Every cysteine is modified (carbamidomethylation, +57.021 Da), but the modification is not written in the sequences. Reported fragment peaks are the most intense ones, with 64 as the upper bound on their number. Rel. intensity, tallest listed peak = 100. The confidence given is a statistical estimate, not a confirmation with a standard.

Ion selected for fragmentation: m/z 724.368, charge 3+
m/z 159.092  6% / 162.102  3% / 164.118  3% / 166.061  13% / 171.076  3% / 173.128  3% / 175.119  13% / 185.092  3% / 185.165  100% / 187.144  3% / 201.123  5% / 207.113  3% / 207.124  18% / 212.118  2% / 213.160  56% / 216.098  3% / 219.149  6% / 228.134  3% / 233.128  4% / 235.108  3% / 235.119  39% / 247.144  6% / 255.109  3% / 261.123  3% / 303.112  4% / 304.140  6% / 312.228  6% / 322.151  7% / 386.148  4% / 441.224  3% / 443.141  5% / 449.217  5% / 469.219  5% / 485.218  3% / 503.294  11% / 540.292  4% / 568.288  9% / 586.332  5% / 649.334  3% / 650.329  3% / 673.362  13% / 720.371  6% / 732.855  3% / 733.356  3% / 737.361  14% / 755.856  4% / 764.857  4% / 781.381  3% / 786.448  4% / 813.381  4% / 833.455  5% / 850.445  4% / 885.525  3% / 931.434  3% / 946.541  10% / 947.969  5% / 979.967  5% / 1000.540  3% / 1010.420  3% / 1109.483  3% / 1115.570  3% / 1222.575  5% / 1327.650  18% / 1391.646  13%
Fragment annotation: [(173.128, "internal-IS-CO"), (175.119, "y1"), (185.092, "internal-SP"), (185.165, "a2"), (201.123, "internal-IS"), (207.113, "internal-FS-CO"), (207.124, "internal-PH-CO"), (213.160, "b2"), (216.098, "internal-GGT"), (219.149, "internal-VF-CO"), (235.108, "internal-FS"), (235.119, "internal-PH"), (247.144, "internal-VF"), (304.140, "internal-SPH-H2O"), (312.228, "b3"), (322.151, "internal-SPH"), (443.141, "internal-PDDD"), (469.219, "internal-FSPH"), (503.294, "y5"), (586.332, "y6-CH4SO"), (650.329, "y6"), (673.362, "y7-CH4SO"), (732.855, "y14-CH4SO(2+)"), (733.356, "y14-CH4SO(2+)+i"), (737.361, "y7"), (755.856, "y14-H2O(2+)"), (764.857, "y14(2+)"), (781.381, "y15-CH4SO(2+)"), (786.448, "y8-CH4SO"), (813.381, "y15(2+)"), (850.445, "y8"), (947.969, "y18-CH4SO(2+)"), (979.967, "y18(2+)"), (1000.540, "y10-CH4SO"), (1115.570, "y11-CH4SO"), (1222.575, "b11"), (1327.650, "y13-CH4SO"), (1391.646, "y13")]
Best match: VIVFSPHPDDDVISM(ox)GGTIR
ID confidence: 0.99
Other possibilities: none
Bond coverage: 11 of 19
Precursor neutral mass: 2170.082 Da
Order taken from the database: V1-I2, F4-S5, P8-D11, G16-I19

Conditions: Enzyme used for proteolysis: trypsin. MS instrument: Q Exactive | fragmentation: HCD.